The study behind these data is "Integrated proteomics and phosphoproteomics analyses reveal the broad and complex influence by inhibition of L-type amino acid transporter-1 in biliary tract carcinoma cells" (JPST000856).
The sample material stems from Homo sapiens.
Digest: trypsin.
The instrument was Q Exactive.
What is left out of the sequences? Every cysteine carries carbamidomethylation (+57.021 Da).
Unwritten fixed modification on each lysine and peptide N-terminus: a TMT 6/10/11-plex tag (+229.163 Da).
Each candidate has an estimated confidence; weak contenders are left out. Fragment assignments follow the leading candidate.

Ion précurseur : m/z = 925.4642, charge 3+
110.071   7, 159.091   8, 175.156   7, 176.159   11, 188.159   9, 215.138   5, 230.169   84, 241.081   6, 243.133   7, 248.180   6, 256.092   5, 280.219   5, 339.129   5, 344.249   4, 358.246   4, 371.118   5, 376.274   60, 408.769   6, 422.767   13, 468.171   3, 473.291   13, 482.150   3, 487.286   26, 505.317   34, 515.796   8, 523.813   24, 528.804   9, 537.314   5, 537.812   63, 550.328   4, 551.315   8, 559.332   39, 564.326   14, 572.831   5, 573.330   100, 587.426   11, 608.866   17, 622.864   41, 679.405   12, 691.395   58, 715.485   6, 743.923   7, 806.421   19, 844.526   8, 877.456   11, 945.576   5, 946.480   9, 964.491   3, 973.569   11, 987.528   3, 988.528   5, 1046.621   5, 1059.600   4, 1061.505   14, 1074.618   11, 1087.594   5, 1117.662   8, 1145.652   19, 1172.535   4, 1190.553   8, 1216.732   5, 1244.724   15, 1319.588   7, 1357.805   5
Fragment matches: 376.274 (y1); 505.317 (y2); 691.395 (y3); 806.421 (y4); 877.456 (y5); 587.426 (b1); 715.485 (b2); 358.246 (b2 2+); 844.526 (b3); 422.767 (b3 2+); 973.569 (b4); 487.286 (b4 2+); 1074.618 (b5); 537.812 (b5 2+); 1145.652 (b6); 573.330 (b6 2+); 1244.724 (b7); 622.864 (b7 2+); 1357.805 (b8); 679.405 (b8 2+); 743.923 (b9 2+); 946.480 (y6-H3PO4); 1061.505 (y7-H3PO4); 1190.553 (y8-H3PO4); 1319.588 (y9-H3PO4); 528.804 (b5-H2O 2+); 564.326 (b6-H2O 2+); 945.576 (a4); 1046.621 (a5); 1117.662 (a6); 1216.732 (a7); 215.138 (LE-CO internal); 243.133 (LE internal); 159.091 (W immonium); 230.169 (cleaved tag)
Candidate: KQEETAVLEEDS[Phospho]ADWEK
How sure: 99%
Modifications: phosphorylation on S12 | Precursor mass error: +1.4 ppm | Matched intensity: 76% | Backbone bonds with an ion: 14 of 16 | Protein: Synapse-associated protein 1 (SYAP1, Q96A49) | Stretches of unproven order: E10-S12